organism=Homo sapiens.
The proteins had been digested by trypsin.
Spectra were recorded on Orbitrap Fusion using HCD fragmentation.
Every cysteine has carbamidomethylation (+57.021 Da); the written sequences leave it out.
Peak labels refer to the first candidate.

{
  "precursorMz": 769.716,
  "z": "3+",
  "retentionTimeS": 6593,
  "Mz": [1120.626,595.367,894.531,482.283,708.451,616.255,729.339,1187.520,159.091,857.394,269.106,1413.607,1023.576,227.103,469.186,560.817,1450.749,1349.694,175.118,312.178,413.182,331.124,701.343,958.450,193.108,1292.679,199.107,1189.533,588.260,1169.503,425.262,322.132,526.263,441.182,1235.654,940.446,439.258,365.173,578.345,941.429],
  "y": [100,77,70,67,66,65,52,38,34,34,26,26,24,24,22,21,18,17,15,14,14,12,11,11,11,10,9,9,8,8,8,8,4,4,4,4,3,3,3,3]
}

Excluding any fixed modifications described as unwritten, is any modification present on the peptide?
No modification to report.

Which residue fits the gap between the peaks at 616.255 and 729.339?
With a residue mass of 113.084, leucine or isoleucine (L/I) matches the gap of 113.084.

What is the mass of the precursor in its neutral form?
Multiplying (m/z − 1.00728) by 3 gives a neutral mass of 2306.126 Da.

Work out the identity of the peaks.
175.118 y1 +R
312.178 y2 +H
425.262 y3 +L
482.283 y4 +G
595.367 y5 +L
708.451 y6 +L
894.531 y7 +W
1023.576 y8 +E
1120.626 y9 +P
560.817 y9++
1235.654 y10 +D
1292.679 y11 +G
1349.694 y12 +G
1450.749 y13 +T
269.106 b2 +HM
469.186 b4 +AE
616.255 b5 +F
729.339 b6 +L
365.173 b6++
857.394 b7 +Q
958.450 b8 +T
1187.520 b11 +GGD
1413.607 b13 +PE
578.345 y5-NH3
439.258 y7-NH3++
322.132 b3-H2O
1169.503 b11-H2O
588.260 a5
701.343 a6
199.107 internal PE-CO
227.103 internal PE
331.124 internal TGGD
413.182 internal PEW
526.263 internal PEWL
159.091 immonium W

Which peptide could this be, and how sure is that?
HMAEFLQTGGDPEWLLGLHR (confidence 0.99)